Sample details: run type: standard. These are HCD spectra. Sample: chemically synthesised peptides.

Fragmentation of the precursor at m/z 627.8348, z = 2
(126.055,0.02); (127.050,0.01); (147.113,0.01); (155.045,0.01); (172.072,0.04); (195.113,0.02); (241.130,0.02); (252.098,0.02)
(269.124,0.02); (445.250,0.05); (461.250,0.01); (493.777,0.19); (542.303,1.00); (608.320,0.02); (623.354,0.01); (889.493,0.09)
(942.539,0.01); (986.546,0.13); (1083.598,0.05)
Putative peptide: GNPPPAIFWQK
Probability correct: 0.99
Other candidates: n/a
Chemical formula: C61H87N15O14; Calculated monoisotopic mass: 1253.6557 Da; Precursor mass error: -0.5 ppm; Matched intensity: 98%; Observed mass: 1253.655 Da; Order not shown by the fragments: G1-N2, P5-I7, W9-Q10
Fragment ions: [(147.113, "y1"), (461.250, "y3"), (608.320, "y4"), (889.493, "y7"), (445.250, "y7^2"), (986.546, "y8"), (493.777, "y8^2"), (1083.598, "y9"), (542.303, "y9^2"), (172.072, "b2"), (269.124, "b3"), (155.045, "b2-NH3"), (252.098, "b3-NH3"), (241.130, "a3"), (195.113, "int. PP"), (623.354, "int. PPPAIF")]